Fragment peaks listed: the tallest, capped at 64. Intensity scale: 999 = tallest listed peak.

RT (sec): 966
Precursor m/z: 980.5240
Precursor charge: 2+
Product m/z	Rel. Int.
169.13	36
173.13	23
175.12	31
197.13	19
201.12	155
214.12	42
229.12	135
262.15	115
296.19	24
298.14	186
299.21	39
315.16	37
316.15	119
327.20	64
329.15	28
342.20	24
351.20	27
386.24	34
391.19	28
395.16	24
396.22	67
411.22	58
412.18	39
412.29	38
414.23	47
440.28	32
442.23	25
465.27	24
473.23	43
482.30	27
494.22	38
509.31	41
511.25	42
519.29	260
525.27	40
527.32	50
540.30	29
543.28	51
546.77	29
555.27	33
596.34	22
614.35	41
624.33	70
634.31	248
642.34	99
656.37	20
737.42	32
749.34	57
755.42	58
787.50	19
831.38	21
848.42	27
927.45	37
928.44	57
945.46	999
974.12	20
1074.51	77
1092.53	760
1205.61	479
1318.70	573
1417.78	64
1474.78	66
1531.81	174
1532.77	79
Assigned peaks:
m/z 175.12: y1 +R
m/z 262.15: y2 +S
m/z 391.19: y3 +E
m/z 519.29: y4 +K
m/z 634.31: y5 +D
m/z 749.34: y6 +D
m/z 848.42: y7 +V
m/z 945.46: y8 +P
m/z 1092.53: y9 +F
m/z 546.77: y9²⁺
m/z 1205.61: y10 +L
m/z 1318.70: y11 +L
m/z 1417.78: y12 +V
m/z 1474.78: y13 +G
m/z 1531.81: y14 +G
m/z 229.12: b2 +DL
m/z 316.15: b3 +S
m/z 543.28: b6 +LGG
m/z 642.34: b7 +V
m/z 755.42: b8 +L
m/z 831.38: y7-NH3
m/z 927.45: y8-H2O
m/z 928.44: y8-NH3
m/z 1074.51: y9-H2O
m/z 298.14: b3-H2O
m/z 411.22: b4-H2O
m/z 525.27: b6-H2O
m/z 624.33: b7-H2O
m/z 737.42: b8-H2O
m/z 201.12: a2
m/z 614.35: a7
m/z 169.13: int. PV-CO
m/z 197.13: int. PV
m/z 214.12: int. GGV
m/z 315.16: int. SLGG
m/z 327.20: int. LGGV
m/z 555.27: int. PVDDK
Top hit: DLSLGGVLLFPVDDKESR
Probability correct: 0.99
Modified residues: none; Formula: C87H142N22O29; Precursor error: +1.1 ppm; Cleavages seen: 16 of 17; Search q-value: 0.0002; Residues whose order the peaks leave open: D1-L2

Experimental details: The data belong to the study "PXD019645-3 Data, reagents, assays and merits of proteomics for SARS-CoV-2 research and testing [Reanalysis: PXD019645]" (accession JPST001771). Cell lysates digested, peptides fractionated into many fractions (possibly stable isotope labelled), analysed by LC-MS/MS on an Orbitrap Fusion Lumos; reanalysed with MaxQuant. The digest was prepared with trypsin. What were the spectra measured on? Orbitrap Fusion Lumos.